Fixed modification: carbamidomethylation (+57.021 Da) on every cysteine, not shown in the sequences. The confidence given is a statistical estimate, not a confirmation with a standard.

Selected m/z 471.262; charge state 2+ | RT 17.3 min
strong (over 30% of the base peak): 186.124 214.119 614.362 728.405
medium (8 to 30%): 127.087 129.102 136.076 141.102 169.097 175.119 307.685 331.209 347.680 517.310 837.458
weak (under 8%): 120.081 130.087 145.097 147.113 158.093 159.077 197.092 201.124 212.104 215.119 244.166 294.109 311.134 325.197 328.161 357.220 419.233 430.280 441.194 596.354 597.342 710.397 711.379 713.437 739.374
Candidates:
1. NVNPSVGVR - confident, 99%
Formula: C39H68N14O13
Bond coverage: 6 of 8
Measured neutral mass: 940.509 Da
Assigned peaks:
| m/z | ion |
|---|---|
| 158.093 | y1-NH3 |
| 175.119 | y1 |
| 186.124 | a2 |
| 197.092 | b2-NH3 |
| 212.104 | int(NP) |
| 214.119 | b2 |
| 307.685 | y6^2 |
| 311.134 | b3-NH3 |
| 328.161 | b3 |
| 331.209 | y3 |
| 430.280 | y4 |
| 517.310 | y5 |
| 596.354 | y6-H2O |
| 614.362 | y6 |
| 710.397 | y7-H2O |
| 711.379 | y7-NH3 |
| 728.405 | y7 |

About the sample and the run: Cleaved with trypsin. Acquisition: HCD on Q Exactive HF.